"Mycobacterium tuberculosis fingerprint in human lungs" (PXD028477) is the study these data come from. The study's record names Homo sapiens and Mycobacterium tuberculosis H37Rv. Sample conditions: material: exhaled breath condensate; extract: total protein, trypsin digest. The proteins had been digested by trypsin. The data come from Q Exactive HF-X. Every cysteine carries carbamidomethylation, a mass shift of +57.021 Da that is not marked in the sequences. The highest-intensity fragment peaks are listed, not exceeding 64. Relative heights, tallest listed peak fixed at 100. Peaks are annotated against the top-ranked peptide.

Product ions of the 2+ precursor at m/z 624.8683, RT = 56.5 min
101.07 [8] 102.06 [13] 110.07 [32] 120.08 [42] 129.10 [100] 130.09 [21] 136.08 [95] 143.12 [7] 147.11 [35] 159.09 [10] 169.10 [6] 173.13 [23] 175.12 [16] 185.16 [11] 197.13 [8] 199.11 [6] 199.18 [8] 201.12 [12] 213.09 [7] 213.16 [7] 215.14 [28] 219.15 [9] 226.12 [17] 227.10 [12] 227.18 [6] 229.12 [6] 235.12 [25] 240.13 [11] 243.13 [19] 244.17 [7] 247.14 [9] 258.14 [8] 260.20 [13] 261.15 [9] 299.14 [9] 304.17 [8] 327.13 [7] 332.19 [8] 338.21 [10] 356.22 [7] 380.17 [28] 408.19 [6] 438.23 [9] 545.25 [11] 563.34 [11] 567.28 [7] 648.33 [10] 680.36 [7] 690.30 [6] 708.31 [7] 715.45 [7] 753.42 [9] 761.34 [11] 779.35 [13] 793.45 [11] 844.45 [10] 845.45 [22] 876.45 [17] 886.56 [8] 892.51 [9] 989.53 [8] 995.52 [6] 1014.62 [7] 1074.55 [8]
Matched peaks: Q immonium (101.07) | a1 (102.06) | y1-H2O (129.10) | y1-NH3 (130.09) | Y immonium (136.08) | y1 (147.11) | a2 (215.14) | b2 (243.13) | y2-NH3 (258.14) | b3-H2O (338.21) | b3 (356.22) | y3 (438.23) | y4 (567.28) | y5 (680.36) | y6 (793.45) | y7 (892.51)
Assignment: EILVLLEYQK picked at isotope +1
Assignment confidence: 90%
Alternative assignments: none
PTMs: none
Formula: C59H98N12O17
Monoisotopic mass: 1246.7173 Da
Bonds covered: 7 of 9
Measured neutral mass: 1247.722 Da (M+1 peak)